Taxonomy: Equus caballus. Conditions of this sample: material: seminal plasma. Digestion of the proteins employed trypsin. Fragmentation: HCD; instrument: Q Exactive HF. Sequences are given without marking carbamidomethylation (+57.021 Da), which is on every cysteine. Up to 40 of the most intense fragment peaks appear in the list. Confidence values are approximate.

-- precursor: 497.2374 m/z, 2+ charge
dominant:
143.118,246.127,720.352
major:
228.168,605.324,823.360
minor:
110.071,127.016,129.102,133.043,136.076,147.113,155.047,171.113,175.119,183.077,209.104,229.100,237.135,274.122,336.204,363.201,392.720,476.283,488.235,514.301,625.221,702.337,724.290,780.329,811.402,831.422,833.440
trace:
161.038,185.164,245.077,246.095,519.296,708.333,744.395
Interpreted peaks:
mz,ion
175.119,y1 +R
363.201,y3 +ST
476.283,y4 +L
605.324,y5 +E
720.352,y6 +D
833.440,y7 +I
274.122,b2 +CI
702.337,y6-H2O
133.043,a1
246.127,a2
488.235,prec-H2O 2+
245.077,DE internal
ID: CIDELSTR (prob. 99%)
PTMs: only the fixed ones
Precursor mass error: +0.6 ppm
Bond coverage: 6 of 7
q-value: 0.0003
Neutral mass: 992.460 Da
Residues the ladder does not order: S6-T7